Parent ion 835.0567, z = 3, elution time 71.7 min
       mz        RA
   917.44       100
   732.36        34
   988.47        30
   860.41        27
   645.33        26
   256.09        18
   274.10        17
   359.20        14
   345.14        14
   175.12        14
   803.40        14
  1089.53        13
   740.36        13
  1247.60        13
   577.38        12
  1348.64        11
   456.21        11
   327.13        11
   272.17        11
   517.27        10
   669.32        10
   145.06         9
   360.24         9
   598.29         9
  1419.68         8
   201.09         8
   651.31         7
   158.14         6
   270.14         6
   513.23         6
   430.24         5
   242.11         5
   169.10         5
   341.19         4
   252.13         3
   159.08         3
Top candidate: GSEAPATADAAAAATTGTAGGASGASASPR (99%)
Modifications: none | Elemental formula: C99H163N33O43 | Monoisotopic mass: 2502.1583 Da | Precursor mass error: -4.0 ppm | Cleavages seen: 19 of 29 | Source protein: FAM192A/Fyv6 N-terminal domain-containing protein (CHLRE_11g477250v5, A0A2K3D8G3) | Residues the ladder does not order: G1-S2, P5-A6, T7-A13, T16-G17, G24-A25
Marked peaks: b2 = 145.06, int(TG) = 159.08, int(AP) = 169.10, y1 = 175.12, int(EA) = 201.09, int(PAT-H2O) = 252.13, b3-H2O = 256.09, int(PAT) = 270.14, y2 = 272.17, b3 = 274.10, b4-H2O = 327.13, b4 = 345.14, y3 = 359.20, y4 = 430.24, int(PATAD) = 456.21, b6 = 513.23, y5 = 517.27, y7 = 645.33, y8 = 732.36, y9 = 803.40, y10 = 860.41, y11 = 917.44, y12 = 988.47, y13 = 1089.53, y15 = 1247.60, y16 = 1348.64, y17 = 1419.68

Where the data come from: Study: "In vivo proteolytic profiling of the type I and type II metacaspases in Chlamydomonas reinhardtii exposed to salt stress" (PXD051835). The sample was sourced from Chlamydomonas reinhardtii. Cell lysis, protein N-termini and lysines butyrylated with light (wild type) or heavy 13C4 (mutant) NHS-butyrate, 1:1 mixing, ArgC-like trypsin digestion, SCX N-terminal peptide enrichment, methionine oxidation; nanoLC C18, Q Exactive HF DDA top-8. Digestion of the proteins employed trypsin. MS used: Q Exactive HF.